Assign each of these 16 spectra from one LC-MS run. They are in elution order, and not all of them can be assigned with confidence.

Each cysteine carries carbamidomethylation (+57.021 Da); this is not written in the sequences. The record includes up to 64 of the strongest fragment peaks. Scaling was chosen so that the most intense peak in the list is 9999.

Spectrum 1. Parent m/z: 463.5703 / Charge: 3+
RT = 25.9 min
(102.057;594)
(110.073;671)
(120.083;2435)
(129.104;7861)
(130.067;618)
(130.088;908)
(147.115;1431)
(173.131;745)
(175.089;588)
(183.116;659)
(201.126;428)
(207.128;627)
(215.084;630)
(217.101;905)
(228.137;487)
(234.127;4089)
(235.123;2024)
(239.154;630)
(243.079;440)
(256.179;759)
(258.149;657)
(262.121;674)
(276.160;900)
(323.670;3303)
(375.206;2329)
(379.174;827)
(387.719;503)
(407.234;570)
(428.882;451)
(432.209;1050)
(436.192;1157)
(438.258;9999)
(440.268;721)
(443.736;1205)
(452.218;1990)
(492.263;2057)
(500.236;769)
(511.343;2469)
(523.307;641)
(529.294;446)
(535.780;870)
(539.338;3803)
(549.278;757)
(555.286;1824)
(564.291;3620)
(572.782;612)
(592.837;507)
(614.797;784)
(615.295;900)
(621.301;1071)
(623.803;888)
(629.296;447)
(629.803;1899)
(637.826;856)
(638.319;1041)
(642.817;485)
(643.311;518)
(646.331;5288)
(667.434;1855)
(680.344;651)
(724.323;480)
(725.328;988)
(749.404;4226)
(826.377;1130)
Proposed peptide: NFGSPHPEGYRK
Confidence: confident
Not ruled out: nothing close
Calculated mass: 1387.6633 Da; Cleavages seen: 8 of 11
Assigned peaks: 147.115 is y1; 523.307 is y4; 749.404 is y6; 375.206 is y6²⁺; 443.736 is y7²⁺; 492.263 is y8²⁺; 535.780 is y9²⁺; 564.291 is y10²⁺; 637.826 is y11²⁺; 262.121 is b2; 129.104 is y1-H2O; 130.088 is y1-NH3; 555.286 is y10-H2O²⁺; 234.127 is a2; 102.057 is E immonium; 110.073 is H immonium; 120.083 is F immonium

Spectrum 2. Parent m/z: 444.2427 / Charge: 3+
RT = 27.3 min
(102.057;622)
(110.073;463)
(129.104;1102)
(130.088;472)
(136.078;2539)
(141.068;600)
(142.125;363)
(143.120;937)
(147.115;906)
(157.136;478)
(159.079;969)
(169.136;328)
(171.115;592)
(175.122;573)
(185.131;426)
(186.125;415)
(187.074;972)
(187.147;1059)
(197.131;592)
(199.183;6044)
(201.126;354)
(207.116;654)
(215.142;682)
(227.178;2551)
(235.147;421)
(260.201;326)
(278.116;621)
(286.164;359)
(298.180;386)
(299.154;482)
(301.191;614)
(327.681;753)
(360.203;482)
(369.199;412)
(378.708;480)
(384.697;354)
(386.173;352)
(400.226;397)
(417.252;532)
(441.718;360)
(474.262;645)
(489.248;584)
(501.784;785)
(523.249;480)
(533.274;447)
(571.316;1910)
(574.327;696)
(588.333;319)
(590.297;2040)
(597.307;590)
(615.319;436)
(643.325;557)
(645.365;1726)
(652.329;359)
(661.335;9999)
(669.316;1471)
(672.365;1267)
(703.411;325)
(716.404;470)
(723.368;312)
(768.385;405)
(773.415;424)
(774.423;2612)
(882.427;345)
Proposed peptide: KAAEQSAAENALK
Confidence: probable
Not ruled out: nothing close
Calculated mass: 1329.6888 Da; Cleavages seen: 6 of 12; Protein: Ribonuclease 3 (rnc, A0A2R8A0L4)
Assigned peaks: 147.115 is y1; 260.201 is y2; 574.327 is y5; 645.365 is y6; 716.404 is y7; 400.226 is b4; 615.319 is b6; 129.104 is y1-H2O; 130.088 is y1-NH3; 597.307 is b6-H2O; 299.154 is b6-H2O²⁺; 102.057 is E immonium
Apparently also in the isolation window: LTTPPTEK (2+, m/z 443.75): 215.142 is b2; 474.262 is y4; 571.316 is y5; 672.365 is y6; 773.415 is y7

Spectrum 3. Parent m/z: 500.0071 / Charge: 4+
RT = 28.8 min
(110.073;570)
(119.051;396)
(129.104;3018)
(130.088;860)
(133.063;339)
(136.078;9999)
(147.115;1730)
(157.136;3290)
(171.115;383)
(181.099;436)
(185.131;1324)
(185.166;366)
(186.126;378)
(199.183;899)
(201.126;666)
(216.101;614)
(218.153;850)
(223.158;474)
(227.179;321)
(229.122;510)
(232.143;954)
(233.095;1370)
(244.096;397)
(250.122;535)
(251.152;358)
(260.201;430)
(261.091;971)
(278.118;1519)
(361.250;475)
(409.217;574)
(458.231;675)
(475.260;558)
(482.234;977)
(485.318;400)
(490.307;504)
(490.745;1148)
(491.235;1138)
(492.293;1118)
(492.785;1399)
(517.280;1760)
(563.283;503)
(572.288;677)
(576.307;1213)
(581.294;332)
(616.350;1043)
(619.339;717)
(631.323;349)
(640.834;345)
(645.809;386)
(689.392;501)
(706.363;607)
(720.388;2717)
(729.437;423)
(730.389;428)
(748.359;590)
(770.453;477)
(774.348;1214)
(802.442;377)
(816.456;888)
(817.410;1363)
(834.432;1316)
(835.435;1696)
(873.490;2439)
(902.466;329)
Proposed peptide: ALVEAHHSQTSM(ox)LTQEAK
Confidence: probable
Not ruled out: nothing close
Calculated mass: 1995.9684 Da; Cleavages seen: 7 of 17; Protein: PTS lactose/cellobiose transporter subunit IIA (CKN69_01830, A0A4R9CKQ2)
Assigned peaks: 147.115 is y1; 218.153 is y2; 475.260 is y4; 576.307 is y5; 689.392 is y6; 185.131 is b2; 581.294 is b11²⁺; 129.104 is y1-H2O; 130.088 is y1-NH3; 201.126 is y2-NH3; 458.231 is y4-NH3; 748.359 is y13-H2O²⁺; 572.288 is b11-H2O²⁺; 645.809 is b12-H2O²⁺; 157.136 is a2; 110.073 is H immonium

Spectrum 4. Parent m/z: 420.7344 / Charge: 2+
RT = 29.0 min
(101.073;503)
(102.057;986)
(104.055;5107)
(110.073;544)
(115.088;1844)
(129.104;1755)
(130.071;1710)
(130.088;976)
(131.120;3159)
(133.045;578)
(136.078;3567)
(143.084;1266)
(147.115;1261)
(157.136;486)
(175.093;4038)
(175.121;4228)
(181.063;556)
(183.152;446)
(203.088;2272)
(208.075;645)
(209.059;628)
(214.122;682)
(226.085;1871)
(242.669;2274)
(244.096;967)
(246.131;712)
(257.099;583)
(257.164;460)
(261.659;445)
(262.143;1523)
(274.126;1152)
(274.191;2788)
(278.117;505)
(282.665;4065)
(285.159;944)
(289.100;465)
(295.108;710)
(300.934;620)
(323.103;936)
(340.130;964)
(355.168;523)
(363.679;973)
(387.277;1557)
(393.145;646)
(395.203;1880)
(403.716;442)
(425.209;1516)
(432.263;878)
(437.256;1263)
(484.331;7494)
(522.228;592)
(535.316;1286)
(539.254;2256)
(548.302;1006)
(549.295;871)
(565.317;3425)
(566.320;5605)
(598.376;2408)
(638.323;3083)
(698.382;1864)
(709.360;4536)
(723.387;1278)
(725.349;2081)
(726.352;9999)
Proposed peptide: AAYSTSIK
Confidence: probable
Not ruled out: nothing close
Calculated mass: 839.4389 Da; Cleavages seen: 3 of 7; Protein: Prenyltransferase (CKN69_02235, A0A7Z8G5F1)
Assigned peaks: 147.115 is y1; 535.316 is y5; 698.382 is y6; 143.084 is b2; 130.088 is y1-NH3; 115.088 is a2; 136.078 is Y immonium

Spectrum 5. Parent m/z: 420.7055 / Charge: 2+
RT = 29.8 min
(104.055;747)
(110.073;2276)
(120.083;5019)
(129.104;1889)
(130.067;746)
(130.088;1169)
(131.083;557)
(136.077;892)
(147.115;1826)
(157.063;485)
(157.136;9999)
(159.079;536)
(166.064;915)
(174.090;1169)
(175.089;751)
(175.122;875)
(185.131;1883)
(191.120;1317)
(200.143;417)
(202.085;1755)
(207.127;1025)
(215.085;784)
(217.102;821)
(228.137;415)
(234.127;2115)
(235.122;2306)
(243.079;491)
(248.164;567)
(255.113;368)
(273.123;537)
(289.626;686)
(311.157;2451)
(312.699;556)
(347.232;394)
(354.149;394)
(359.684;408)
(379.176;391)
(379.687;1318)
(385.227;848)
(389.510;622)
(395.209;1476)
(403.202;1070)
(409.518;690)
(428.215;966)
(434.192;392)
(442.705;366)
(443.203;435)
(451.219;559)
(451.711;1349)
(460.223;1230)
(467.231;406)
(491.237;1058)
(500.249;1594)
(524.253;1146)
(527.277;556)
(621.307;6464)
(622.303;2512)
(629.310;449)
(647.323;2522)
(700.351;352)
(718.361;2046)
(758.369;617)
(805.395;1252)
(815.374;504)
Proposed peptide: AFDCTVK
Confidence: likely
Not ruled out: nothing close
Assigned peaks: 147.115 is y1; 347.232 is y3; 130.088 is y1-NH3; 191.120 is a2; 120.083 is F immonium

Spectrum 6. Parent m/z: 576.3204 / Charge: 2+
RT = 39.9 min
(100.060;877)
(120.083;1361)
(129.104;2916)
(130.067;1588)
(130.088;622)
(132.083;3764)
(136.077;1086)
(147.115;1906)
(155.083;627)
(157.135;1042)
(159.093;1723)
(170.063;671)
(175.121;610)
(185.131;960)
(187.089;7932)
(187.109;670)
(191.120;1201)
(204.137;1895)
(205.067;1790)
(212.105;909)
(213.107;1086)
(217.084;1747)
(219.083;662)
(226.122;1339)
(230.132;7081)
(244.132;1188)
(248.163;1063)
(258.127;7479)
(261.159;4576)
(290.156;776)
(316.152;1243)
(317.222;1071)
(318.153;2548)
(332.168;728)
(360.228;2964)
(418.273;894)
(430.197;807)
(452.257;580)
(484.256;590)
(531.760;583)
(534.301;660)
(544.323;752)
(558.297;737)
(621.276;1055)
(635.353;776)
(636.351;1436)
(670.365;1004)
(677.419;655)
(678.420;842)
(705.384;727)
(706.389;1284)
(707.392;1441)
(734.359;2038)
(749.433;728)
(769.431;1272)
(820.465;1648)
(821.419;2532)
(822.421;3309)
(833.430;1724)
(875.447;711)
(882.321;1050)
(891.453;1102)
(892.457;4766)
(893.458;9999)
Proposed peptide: LAM(ox)ALQM(ox)ITK
Confidence: probable
Not ruled out: nothing close
Calculated mass: 1150.6090 Da; Cleavages seen: 6 of 9
Assigned peaks: 147.115 is y1; 248.163 is y2; 636.351 is y5; 749.433 is y6; 820.465 is y7; 484.256 is y8²⁺; 185.131 is b2; 332.168 is b3; 129.104 is y1-H2O; 130.088 is y1-NH3; 452.257 is y8-CH4SO²⁺; 157.135 is a2; 544.323 is prec-CH4SO²⁺
Apparently also in the isolation window: AWADATDTIGK (2+, m/z 574.79): 204.137 is y2; 258.127 is b2; 317.222 is y3; 418.273 is y4; 705.384 is y7; 891.453 is y9

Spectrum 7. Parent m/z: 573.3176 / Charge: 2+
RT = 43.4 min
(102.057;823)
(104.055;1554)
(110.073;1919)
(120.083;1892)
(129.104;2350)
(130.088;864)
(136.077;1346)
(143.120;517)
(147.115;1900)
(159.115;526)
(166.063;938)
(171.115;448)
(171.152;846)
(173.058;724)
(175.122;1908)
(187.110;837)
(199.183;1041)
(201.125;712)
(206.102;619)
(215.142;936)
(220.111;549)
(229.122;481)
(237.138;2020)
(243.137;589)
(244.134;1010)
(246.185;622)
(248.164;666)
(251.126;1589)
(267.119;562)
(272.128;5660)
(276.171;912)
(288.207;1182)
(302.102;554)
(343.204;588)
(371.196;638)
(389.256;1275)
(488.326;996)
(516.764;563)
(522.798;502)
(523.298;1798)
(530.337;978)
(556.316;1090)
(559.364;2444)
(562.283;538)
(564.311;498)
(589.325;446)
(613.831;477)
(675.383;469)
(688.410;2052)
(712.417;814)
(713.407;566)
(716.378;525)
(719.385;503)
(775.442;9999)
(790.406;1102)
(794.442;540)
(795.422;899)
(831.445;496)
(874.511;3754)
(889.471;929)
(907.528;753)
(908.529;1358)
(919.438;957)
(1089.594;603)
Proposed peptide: GDVVSEAVLTR
Confidence: confident
Not ruled out: nothing close
Calculated mass: 1144.6088 Da; Cleavages seen: 9 of 10
Assigned peaks: 175.122 is y1; 276.171 is y2; 389.256 is y3; 488.326 is y4; 559.364 is y5; 688.410 is y6; 775.442 is y7; 874.511 is y8; 173.058 is b2; 272.128 is b3; 371.196 is b4; 244.134 is a3; 343.204 is a4; 564.311 is prec-H2O²⁺; 102.057 is E immonium

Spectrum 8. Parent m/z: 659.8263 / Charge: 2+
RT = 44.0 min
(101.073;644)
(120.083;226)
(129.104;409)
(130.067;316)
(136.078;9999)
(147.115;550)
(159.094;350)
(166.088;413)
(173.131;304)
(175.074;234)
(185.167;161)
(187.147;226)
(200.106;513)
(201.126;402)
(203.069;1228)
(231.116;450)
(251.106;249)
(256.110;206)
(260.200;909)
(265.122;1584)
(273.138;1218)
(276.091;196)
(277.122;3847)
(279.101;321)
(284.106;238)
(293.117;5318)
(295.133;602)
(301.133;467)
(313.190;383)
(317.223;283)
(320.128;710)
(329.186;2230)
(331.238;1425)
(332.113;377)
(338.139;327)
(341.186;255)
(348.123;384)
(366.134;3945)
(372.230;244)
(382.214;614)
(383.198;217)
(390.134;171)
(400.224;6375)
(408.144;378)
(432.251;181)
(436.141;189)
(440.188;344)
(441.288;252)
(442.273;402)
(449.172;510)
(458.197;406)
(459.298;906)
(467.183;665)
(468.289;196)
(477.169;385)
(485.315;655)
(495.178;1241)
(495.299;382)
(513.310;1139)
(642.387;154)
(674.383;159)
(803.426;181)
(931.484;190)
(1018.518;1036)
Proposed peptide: NWSQEEIDGIK
Confidence: probable
Not ruled out: nothing close
Calculated mass: 1317.6201 Da; Cleavages seen: 8 of 10; Protein: DUF59 domain-containing protein (CKN69_10670, A0A2R8A0K3)
Assigned peaks: 147.115 is y1; 260.200 is y2; 317.223 is y3; 432.251 is y4; 674.383 is y6; 803.426 is y7; 931.484 is y8; 1018.518 is y9; 301.133 is b2; 129.104 is y1-H2O; 284.106 is b2-NH3; 273.138 is a2; 101.073 is Q immonium; 159.094 is W immonium

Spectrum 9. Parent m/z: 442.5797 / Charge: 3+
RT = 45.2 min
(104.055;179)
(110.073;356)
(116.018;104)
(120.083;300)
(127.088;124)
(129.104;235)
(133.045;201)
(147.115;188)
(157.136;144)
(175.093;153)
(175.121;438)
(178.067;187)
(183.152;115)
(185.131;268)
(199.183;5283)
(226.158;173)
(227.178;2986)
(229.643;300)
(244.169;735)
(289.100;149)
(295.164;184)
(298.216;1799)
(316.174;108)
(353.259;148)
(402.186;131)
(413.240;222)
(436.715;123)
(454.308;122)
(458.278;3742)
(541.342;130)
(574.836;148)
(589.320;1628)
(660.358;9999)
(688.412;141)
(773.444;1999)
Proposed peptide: CQLVHFSPLPK
Confidence: probable
Not ruled out: nothing close
Calculated mass: 1324.6962 Da; Cleavages seen: 8 of 10
Assigned peaks: 147.115 is y1; 244.169 is y2; 454.308 is y4; 541.342 is y5; 688.412 is y6; 413.240 is y7²⁺; 289.100 is b2; 402.186 is b3; 436.715 is b7²⁺; 129.104 is y1-H2O; 226.158 is y2-H2O; 574.836 is y10-NH3²⁺; 133.045 is a1; 110.073 is H immonium; 120.083 is F immonium

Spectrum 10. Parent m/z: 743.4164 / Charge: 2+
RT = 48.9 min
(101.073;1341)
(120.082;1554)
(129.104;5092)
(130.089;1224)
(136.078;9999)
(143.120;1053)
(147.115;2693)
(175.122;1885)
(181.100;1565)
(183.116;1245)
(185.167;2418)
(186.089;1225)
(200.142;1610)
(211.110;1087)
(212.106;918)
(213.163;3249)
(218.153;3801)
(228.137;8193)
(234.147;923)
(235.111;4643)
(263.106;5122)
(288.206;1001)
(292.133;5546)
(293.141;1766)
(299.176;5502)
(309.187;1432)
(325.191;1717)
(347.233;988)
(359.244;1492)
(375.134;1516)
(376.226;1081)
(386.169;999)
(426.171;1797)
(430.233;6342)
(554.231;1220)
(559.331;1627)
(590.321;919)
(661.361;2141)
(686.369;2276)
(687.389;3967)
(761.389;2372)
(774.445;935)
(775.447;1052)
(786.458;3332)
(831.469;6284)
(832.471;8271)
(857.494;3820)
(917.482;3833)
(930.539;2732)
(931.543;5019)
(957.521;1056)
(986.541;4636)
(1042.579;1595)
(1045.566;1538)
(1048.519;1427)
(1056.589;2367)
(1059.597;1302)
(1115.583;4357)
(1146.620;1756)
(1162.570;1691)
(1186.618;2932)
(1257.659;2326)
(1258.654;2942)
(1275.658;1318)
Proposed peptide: KVDELQMLVPDAK
Confidence: probable
Not ruled out: nothing close
Calculated mass: 1484.7909 Da; Cleavages seen: 5 of 12; Protein: Transcription-repair-coupling factor (mfd, A0AAW8R9C1)
Assigned peaks: 147.115 is y1; 218.153 is y2; 430.233 is y4; 1258.654 is y11; 957.521 is b8; 1056.589 is b9; 129.104 is y1-H2O; 130.089 is y1-NH3; 200.142 is y2-H2O; 325.191 is b3-H2O; 101.073 is Q immonium
Apparently also in the isolation window: LNAAEEAVQEAAIR (2+, m/z 742.90): 175.122 is y1; 228.137 is b2; 288.206 is y2; 299.176 is b3; 359.244 is y3; 559.331 is y5; 687.389 is y6; 786.458 is y7; 857.494 is y8; 986.541 is y9; 1115.583 is y10; 1186.618 is y11; 1257.659 is y12

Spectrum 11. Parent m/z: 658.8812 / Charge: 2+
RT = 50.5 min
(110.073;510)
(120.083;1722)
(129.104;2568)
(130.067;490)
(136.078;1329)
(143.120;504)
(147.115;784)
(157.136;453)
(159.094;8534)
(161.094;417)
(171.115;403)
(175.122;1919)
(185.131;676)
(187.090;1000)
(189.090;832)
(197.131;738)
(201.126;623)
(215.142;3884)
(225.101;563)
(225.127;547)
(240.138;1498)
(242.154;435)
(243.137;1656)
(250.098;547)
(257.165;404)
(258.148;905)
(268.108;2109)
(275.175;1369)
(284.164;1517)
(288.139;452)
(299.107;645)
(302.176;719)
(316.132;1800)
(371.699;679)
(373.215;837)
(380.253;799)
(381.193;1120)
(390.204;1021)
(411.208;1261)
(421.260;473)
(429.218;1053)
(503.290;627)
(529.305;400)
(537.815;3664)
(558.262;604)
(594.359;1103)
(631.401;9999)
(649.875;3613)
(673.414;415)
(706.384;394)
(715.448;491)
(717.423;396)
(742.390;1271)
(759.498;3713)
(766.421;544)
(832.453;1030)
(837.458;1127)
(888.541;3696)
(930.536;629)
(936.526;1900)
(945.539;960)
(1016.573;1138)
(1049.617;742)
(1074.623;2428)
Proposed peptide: ELWEKPLFVR
Confidence: confident
Not ruled out: nothing close
Calculated mass: 1315.7289 Da; Cleavages seen: 7 of 9
Assigned peaks: 175.122 is y1; 421.260 is y3; 631.401 is y5; 759.498 is y6; 380.253 is y6²⁺; 888.541 is y7; 1074.623 is y8; 537.815 is y8²⁺; 594.359 is y9²⁺; 243.137 is b2; 429.218 is b3; 558.262 is b4; 257.165 is y2-NH3; 529.305 is y8-NH3²⁺; 225.127 is b2-H2O; 411.208 is b3-H2O; 215.142 is a2; 649.875 is prec-H2O²⁺; 240.138 is internal EK-H2O; 258.148 is internal EK; 288.139 is internal WE-CO; 316.132 is internal WE; 120.083 is F immonium; 159.094 is W immonium

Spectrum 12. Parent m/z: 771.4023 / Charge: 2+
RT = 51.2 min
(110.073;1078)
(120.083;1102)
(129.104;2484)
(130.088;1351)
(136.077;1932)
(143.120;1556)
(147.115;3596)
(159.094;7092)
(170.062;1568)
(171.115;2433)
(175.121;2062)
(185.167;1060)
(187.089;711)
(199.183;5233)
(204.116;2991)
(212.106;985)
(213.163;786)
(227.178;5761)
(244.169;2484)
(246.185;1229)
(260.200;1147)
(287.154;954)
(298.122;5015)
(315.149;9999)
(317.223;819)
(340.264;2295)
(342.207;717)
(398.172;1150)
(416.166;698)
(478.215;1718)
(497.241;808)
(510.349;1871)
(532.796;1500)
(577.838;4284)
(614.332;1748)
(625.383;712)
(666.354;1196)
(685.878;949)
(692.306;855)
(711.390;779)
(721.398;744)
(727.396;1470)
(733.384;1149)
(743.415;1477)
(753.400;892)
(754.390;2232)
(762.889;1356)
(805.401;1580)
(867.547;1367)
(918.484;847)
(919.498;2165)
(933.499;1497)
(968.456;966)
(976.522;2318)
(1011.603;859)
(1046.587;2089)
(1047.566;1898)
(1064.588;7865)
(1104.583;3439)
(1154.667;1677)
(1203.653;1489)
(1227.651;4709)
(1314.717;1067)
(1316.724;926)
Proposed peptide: WQYPNDIDHILK
Confidence: probable
Not ruled out: nothing close
Calculated mass: 1540.7674 Da; Cleavages seen: 5 of 11
Assigned peaks: 147.115 is y1; 260.200 is y2; 510.349 is y4; 1064.588 is y9; 532.796 is y9²⁺; 1227.651 is y10; 614.332 is y10²⁺; 315.149 is b2; 478.215 is b3; 129.104 is y1-H2O; 130.088 is y1-NH3; 1046.587 is y9-H2O; 1047.566 is y9-NH3; 298.122 is b2-NH3; 287.154 is a2; 762.889 is prec-NH3²⁺; 212.106 is internal PN; 692.306 is internal PNDIDH; 110.073 is H immonium; 136.077 is Y immonium; 159.094 is W immonium
Apparently also in the isolation window: IIIVGAGPGVGYEVAK (2+, m/z 771.96): 227.178 is b2; 317.223 is y3; 340.264 is b3; 666.354 is y6; 919.498 is y9; 976.522 is y10; 1104.583 is y12; 1203.653 is y13

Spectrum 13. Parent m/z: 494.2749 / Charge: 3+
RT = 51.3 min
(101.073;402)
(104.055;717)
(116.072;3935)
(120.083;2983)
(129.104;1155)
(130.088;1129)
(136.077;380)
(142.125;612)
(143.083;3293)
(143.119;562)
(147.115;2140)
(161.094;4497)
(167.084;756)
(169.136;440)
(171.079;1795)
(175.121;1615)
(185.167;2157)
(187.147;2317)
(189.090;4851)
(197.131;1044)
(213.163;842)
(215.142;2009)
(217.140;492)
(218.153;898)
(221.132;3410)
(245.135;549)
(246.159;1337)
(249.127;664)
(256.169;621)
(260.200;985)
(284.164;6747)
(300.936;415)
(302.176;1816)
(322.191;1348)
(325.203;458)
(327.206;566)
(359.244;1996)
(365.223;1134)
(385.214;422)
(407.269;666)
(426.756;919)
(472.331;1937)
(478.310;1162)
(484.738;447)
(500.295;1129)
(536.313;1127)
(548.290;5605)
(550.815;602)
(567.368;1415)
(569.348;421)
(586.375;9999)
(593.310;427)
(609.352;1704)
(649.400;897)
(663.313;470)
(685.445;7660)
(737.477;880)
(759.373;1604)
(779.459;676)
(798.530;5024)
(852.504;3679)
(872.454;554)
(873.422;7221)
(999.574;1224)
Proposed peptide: LDRDTTGLMLFAK
Confidence: probable
Not ruled out: nothing close
Calculated mass: 1479.7755 Da; Cleavages seen: 7 of 12
Assigned peaks: 147.115 is y1; 218.153 is y2; 365.223 is y3; 478.310 is y4; 609.352 is y5; 779.459 is y7; 759.373 is b7; 872.454 is b8; 129.104 is y1-H2O; 130.088 is y1-NH3; 104.055 is M immonium; 120.083 is F immonium
Apparently also in the isolation window: STLVNLIAR (2+, m/z 493.81): 175.121 is y1; 189.090 is b2; 246.159 is y2; 302.176 is b3; 359.244 is y3; 472.331 is y4; 586.375 is y5; 685.445 is y6; 798.530 is y7

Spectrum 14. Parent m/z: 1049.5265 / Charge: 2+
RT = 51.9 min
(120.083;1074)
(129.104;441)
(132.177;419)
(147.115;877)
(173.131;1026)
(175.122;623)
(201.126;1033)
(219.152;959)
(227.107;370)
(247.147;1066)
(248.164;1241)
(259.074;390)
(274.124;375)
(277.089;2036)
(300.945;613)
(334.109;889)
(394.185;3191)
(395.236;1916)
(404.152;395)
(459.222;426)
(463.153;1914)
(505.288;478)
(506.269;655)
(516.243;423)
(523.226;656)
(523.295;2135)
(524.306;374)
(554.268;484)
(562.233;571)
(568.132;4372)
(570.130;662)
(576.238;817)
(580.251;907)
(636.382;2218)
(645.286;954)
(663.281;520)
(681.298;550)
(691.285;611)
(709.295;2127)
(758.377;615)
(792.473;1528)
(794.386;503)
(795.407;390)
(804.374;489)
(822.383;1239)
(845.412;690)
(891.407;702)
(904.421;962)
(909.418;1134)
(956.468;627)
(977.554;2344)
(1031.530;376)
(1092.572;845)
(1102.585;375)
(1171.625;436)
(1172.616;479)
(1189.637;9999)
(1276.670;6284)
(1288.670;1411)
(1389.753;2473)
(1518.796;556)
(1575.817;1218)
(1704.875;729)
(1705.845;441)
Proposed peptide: FVM(ox)EGELSPDGQGVIQFTK
Confidence: confident
Not ruled out: nothing close
Calculated mass: 2097.0089 Da; Cleavages seen: 15 of 18; Protein: Proline--tRNA ligase (proS, A0AAW8RAA0)
Assigned peaks: 147.115 is y1; 248.164 is y2; 395.236 is y3; 523.295 is y4; 636.382 is y5; 792.473 is y7; 977.554 is y9; 1092.572 is y10; 1189.637 is y11; 1276.670 is y12; 1389.753 is y13; 1518.796 is y14; 1575.817 is y15; 1704.875 is y16; 247.147 is b2; 394.185 is b3; 523.226 is b4; 580.251 is b5; 709.295 is b6; 822.383 is b7; 909.418 is b8; 129.104 is y1-H2O; 505.288 is y4-H2O; 506.269 is y4-NH3; 1171.625 is y11-H2O; 1172.616 is y11-NH3; 691.285 is b6-H2O; 758.377 is b7-CH4SO; 804.374 is b7-H2O; 845.412 is b8-CH4SO; 891.407 is b8-H2O; 219.152 is a2; 681.298 is a6; 794.386 is a7; 173.131 is internal LS-CO; 201.126 is internal LS; 277.089 is internal M(ox)E; 334.109 is internal M(ox)EG; 463.153 is internal M(ox)EGE; 554.268 is internal PDGQGV; 120.083 is F immonium

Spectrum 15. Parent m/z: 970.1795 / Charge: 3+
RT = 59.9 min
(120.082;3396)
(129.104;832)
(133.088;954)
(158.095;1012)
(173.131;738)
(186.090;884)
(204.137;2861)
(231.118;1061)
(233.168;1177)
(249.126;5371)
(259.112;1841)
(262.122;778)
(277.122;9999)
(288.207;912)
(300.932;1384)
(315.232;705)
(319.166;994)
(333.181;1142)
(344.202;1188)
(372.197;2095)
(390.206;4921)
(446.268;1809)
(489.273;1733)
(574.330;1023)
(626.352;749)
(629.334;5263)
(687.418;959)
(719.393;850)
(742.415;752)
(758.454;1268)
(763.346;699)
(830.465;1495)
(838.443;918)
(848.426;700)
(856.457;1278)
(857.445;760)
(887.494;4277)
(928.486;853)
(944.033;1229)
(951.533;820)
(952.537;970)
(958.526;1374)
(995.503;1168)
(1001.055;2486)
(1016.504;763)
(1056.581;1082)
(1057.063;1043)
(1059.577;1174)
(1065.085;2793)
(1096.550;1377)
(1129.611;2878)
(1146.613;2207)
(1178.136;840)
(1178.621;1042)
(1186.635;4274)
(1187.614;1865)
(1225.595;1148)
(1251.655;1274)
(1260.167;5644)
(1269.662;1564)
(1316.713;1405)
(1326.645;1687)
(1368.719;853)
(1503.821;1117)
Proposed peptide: EFIFNEQNLNRPFLSTAEALQLEGK
Confidence: confident
Not ruled out: nothing close
Calculated mass: 2907.4767 Da; Cleavages seen: 19 of 24; Protein: Cadmium-translocating P-type ATPase (cadA, A0A7Z8G4N3)
Assigned peaks: 204.137 is y2; 333.181 is y3; 446.268 is y4; 574.330 is y5; 687.418 is y6; 758.454 is y7; 887.494 is y8; 958.526 is y9; 1059.577 is y10; 1146.613 is y11; 1503.821 is y14; 830.465 is y15²⁺; 944.033 is y17²⁺; 1001.055 is y18²⁺; 1065.085 is y19²⁺; 1129.611 is y20²⁺; 1186.635 is y21²⁺; 1260.167 is y22²⁺; 1316.713 is y23²⁺; 277.122 is b2; 390.206 is b3; 129.104 is y1-H2O; 1056.581 is y19-NH3²⁺; 1178.136 is y21-NH3²⁺; 1251.655 is y22-NH3²⁺; 259.112 is b2-H2O; 372.197 is b3-H2O; 763.346 is b6-NH3; 249.126 is a2; 262.122 is internal FN; 120.082 is F immonium

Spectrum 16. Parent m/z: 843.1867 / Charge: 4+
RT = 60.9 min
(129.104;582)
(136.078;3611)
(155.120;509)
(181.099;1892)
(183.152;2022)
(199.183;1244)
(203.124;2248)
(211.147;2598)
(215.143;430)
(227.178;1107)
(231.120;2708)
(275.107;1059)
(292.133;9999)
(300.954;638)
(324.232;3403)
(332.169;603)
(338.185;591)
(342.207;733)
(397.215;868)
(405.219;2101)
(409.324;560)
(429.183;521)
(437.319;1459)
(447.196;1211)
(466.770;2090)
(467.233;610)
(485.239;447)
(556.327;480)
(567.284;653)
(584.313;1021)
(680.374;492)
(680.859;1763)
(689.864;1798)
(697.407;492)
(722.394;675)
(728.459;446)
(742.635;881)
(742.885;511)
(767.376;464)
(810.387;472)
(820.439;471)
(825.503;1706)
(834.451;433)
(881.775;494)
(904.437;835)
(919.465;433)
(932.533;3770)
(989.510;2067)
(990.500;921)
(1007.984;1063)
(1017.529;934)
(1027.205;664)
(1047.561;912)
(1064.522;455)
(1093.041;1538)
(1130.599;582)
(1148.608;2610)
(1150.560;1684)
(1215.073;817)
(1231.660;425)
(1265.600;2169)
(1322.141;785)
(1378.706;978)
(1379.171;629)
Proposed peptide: YQLPILITENGLGAFDKLESDDKINDEYR
Confidence: probable
Not ruled out: nothing close
Calculated mass: 3368.6776 Da; Cleavages seen: 7 of 28; Protein: Glycoside hydrolase family 1 protein (CKN69_05800, A0A2R8A347)
Assigned peaks: 338.185 is y2; 467.233 is y3; 1007.984 is y17²⁺; 1064.522 is y18²⁺; 1093.041 is y19²⁺; 292.133 is b2; 405.219 is b3; 919.465 is y7-H2O; 275.107 is b2-NH3; 485.239 is b4-NH3; 324.232 is internal LPI; 437.319 is internal LPIL; 136.078 is Y immonium

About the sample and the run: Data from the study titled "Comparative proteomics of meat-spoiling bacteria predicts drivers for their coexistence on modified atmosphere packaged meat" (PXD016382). Experimental condition: material: bacterial cells; medium: meat simulation medium; time: exponential growth phase. Digestion: trypsin. The measurements used Q Exactive HF-X as the mass spectrometer and HCD for fragmentation.